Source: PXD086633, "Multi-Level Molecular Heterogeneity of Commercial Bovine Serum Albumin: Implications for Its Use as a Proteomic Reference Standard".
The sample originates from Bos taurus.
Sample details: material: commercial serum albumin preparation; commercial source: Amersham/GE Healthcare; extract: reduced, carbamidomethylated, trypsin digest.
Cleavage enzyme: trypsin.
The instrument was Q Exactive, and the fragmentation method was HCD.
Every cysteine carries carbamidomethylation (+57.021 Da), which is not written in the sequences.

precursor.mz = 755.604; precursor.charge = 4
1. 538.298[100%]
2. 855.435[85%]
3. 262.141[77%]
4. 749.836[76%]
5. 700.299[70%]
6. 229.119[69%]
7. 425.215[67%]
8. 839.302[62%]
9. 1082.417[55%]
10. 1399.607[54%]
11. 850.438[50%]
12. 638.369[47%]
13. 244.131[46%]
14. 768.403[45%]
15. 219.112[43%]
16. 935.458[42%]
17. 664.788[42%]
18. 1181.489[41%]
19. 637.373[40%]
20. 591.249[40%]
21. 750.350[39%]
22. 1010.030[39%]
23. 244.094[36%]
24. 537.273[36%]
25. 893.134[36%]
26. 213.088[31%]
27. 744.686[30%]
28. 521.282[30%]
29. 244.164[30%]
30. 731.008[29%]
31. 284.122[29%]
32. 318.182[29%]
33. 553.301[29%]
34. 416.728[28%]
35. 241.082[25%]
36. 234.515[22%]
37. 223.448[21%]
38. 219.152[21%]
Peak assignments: y2-H2O = 244.131 | y2 = 262.141 | b3-H2O = 284.122 | internal FVA = 318.182 | y10++ = 591.249 | y11++ = 664.788 | y12++ = 700.299 | y13++ = 749.836 | y7 = 839.302 | y9 = 1082.417 | y10 = 1181.489 | y12 = 1399.607
Best candidate: ATEEQLKTVMENFVAFVDKCCAADDK
Confidence: 0.90
Formula: C128H203N33O45S3 | Theoretical neutral mass: 3018.3773 Da | Cleavages seen: 7 of 25 | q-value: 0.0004